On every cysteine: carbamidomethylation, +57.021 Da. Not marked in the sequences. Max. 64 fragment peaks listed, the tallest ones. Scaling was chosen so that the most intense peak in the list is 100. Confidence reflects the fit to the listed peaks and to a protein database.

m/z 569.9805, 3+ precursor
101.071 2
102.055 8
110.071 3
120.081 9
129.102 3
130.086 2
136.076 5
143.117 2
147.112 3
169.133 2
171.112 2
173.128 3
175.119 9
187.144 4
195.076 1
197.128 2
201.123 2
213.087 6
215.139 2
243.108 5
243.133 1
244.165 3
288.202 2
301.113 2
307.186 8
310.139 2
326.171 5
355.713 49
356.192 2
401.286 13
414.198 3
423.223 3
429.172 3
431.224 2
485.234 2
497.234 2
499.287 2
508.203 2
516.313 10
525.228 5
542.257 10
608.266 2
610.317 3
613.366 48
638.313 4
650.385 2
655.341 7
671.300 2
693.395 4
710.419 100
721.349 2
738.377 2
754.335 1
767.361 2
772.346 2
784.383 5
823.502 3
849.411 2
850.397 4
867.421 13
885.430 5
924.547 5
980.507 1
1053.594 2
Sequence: LGENQLETLPPDLLR
Estimated confidence: firm
Other contenders: none found
Chemical formula: C75H126N20O25
Monoisotopic mass: 1706.9203 Da
Precursor mass error: -0.4 ppm
Share of listed intensity explained: 85%
Backbone bonds with an ion: 12 of 14
Source protein: Leucine-rich alpha-2-glycoprotein (LRG1, P02750)
Species: Homo sapiens
Observed mass: 1706.920 Da
Order not shown by the fragments: L1-G2, E3-N4
Identified fragments:
* 101.071 = Q immonium
* 102.055 = E immonium
* 143.117 = a2+
* 171.112 = b2+
* 175.119 = y1+
* 187.144 = int(TL-CO)
* 197.128 = int(TL-H2O)
* 213.087 = int(PD)
* 215.139 = int(TL)
* 243.108 = int(NQ)
* 243.133 = int(LE)
* 288.202 = y2+
* 301.113 = int(GEN)
* 307.186 = y5++
* 310.139 = int(PPD)
* 326.171 = int(PDL)
* 355.713 = y6++
* 356.192 = int(NQL)
* 401.286 = y3+
* 414.198 = b4+
* 423.223 = int(LPPD)
* 429.172 = int(GENQ)
* 485.234 = int(ENQL)
* 499.287 = y4-NH3+
* 516.313 = y4+
* 525.228 = b5-NH3+
* 542.257 = b5+
* 613.366 = y5+
* 638.313 = b6-NH3+
* 655.341 = b6+
* 693.395 = y6-NH3+
* 710.419 = y6+
* 767.361 = b7-NH3+
* 784.383 = b7+
* 823.502 = y7+
* 867.421 = b8-H2O+
* 885.430 = b8+
* 924.547 = y8+
* 980.507 = b9-H2O+
* 1053.594 = y9+

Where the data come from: The sample analysed here came from Homo sapiens. Fragmentation = HCD.